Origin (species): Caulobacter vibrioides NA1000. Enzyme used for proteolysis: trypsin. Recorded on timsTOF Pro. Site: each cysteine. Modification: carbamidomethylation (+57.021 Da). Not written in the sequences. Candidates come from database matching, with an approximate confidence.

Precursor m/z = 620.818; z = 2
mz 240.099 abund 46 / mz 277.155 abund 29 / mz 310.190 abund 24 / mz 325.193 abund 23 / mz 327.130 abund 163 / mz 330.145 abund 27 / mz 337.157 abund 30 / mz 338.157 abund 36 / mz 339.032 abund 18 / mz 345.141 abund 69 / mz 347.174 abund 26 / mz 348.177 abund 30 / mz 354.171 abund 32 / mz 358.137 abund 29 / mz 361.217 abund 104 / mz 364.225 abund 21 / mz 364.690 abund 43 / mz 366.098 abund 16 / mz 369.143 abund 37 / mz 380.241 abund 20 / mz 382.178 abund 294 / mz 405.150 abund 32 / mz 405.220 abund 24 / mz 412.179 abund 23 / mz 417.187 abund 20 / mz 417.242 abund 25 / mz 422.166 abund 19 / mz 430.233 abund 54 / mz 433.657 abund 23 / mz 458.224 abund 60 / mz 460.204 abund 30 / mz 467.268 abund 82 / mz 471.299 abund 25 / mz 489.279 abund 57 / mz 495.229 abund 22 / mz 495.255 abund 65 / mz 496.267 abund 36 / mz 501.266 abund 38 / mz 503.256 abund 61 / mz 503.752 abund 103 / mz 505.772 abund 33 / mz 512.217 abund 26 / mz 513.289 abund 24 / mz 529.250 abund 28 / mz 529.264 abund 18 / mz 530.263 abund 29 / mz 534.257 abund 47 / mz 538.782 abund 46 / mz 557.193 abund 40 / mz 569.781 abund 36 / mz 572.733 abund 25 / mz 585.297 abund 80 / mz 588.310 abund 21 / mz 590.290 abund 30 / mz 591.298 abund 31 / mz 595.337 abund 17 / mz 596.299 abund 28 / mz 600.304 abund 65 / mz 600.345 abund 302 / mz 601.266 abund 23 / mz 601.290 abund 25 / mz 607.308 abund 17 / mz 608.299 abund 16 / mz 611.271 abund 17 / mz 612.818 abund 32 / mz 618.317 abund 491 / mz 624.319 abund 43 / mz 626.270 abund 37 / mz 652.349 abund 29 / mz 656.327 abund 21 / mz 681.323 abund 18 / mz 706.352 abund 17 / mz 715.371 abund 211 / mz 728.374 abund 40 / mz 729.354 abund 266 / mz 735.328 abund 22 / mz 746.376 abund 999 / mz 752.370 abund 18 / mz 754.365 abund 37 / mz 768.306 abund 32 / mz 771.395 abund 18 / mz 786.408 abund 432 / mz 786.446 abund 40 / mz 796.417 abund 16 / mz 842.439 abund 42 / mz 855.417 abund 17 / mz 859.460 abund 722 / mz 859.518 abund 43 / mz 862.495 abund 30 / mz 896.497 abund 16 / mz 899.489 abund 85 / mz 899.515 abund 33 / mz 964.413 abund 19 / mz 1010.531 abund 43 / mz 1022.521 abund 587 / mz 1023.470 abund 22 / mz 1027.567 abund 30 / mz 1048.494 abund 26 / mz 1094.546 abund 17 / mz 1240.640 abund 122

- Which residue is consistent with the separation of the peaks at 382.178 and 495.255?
  The peaks are 113.077 apart, matching leucine or isoleucine (L/I) with residue mass 113.084.

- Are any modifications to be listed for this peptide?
  Modifications to report: none.

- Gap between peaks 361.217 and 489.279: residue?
  Delta = 128.062; match: glutamine (Q) (residue mass 128.059).

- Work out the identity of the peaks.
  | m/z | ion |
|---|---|
| 746.38 | y6 |
| 859.46 | y7 |
| 1022.52 | y8 |
| 618.32 | y5 |
| 382.18 | b3 |
| 729.35 | y6-NH3 |
| 327.13 | internal EQS-H2O |
| 361.22 | y3 |
| 585.30 | y9^2 |
| 345.14 | internal EQS |
| 495.26 | b4 |
| 600.30 | y5-H2O |
| 503.26 | y8-NH3^2 |
| 489.28 | y4 |
| 430.23 | y7^2 |
| 534.26 | internal YLQE |
| 364.69 | y6-H2O^2 |
| 842.44 | y7-NH3 |
| 728.37 | y6-H2O |
| 277.16 | internal YL |
| 1048.49 | b9-H2O |
| 601.29 | y5-NH3 |
| 735.33 | b6-NH3 |
| 752.37 | b6 |

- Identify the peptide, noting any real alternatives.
  AFYLQEQSVR
Probability correct: 99%
Also possible: none close

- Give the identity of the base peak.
  The peak at m/z 746.376 is the ion y6, which here means the last 6 residues (QEQSVR), charge 1+.

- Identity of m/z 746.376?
  mz=746.376; ion=y6; description=the last 6 residues (QEQSVR), charge 1+

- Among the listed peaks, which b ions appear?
  b3, b4 and b6.